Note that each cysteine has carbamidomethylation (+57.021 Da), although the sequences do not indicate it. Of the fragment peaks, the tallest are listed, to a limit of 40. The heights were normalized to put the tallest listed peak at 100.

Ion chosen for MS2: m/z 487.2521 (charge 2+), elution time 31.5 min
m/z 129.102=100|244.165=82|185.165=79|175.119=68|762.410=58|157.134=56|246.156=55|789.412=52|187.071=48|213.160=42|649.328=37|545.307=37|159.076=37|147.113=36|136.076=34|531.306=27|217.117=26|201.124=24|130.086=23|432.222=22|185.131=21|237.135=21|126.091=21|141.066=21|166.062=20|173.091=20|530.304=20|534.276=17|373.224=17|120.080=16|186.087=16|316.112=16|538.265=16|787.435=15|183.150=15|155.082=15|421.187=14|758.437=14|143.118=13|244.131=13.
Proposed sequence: LDEAIADAR
Probability: 90%
Other contenders: EVAELEQR (5%)
Different peptides fit this precursor.
Elemental formula: C40H68N12O16
Theoretical neutral mass: 972.4876 Da
Precursor error: +2.1 ppm
What each peak is (best match): y1 = 175.119, y2 = 246.156, y4 = 432.222, y5 = 545.307, a2 = 201.124

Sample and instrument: Organism: Sporothrix sp. The digesting enzyme was trypsin. Spectra from Orbitrap Exploris 480, fragmentation method HCD.